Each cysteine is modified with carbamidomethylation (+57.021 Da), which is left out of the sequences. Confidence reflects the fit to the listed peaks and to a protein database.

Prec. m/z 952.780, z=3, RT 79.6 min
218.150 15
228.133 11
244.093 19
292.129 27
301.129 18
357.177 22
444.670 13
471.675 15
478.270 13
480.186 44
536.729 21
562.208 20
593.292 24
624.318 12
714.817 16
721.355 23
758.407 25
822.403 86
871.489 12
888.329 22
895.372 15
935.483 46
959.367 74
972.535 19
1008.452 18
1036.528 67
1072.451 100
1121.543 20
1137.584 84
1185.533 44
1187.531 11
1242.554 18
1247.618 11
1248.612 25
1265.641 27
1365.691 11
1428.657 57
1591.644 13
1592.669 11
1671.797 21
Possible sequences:
1. YHM[Oxidation]NPNDAILGGEYQTTLTQDM[Oxidation]LAK	confident, 99%
PTMs: oxidation on M3 and oxidation on M22
Molecular formula: C122H190N32O43S2
Explained intensity: 96%
Cleavages seen: 17 of 24
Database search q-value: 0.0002
From protein: Adenosine kinase (RvY_09442-1, A0A1D1VH95)
Species: Ramazzottius varieornatus
Observed mass: 2855.318 Da
Order taken from the database: Y1-H2, M3-N4, P5-D7, G12-E13, M22-L23, A24-K25
Marked peaks:
218.150  y2
228.133  internal-LGG
244.093  internal-QD
292.129  internal-YQ
301.129  b2
357.177  internal-LGGE
444.670  b7++
471.675  b8-NH3++
478.270  y4
480.186  b8++
536.729  b9++
562.208  b4
593.292  y5
624.318  y11-H2O++
714.817  b13++
721.355  y6
758.407  y7-CH4SO
822.403  y7
871.489  y8-CH4SO
888.329  b7
895.372  b8-CH4SO
935.483  y8
959.367  b8
972.535  y9-CH4SO
1008.452  b9-CH4SO
1036.528  y9
1072.451  b9
1121.543  b10-CH4SO
1137.584  y10
1185.533  b10
1242.554  b11
1247.618  y11-H2O
1248.612  y11-NH3
1265.641  y11
1428.657  prec++
1671.797  y15

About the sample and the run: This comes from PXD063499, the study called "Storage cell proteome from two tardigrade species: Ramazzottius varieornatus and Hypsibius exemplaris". Species listed for the study: Ramazzottius varieornatus and Hypsibius exemplaris. Sample conditions: material: storage cells; treatment: starved 48 h. Protease used: trypsin. Precursors were fragmented using HCD; instrument: Orbitrap Exploris 480.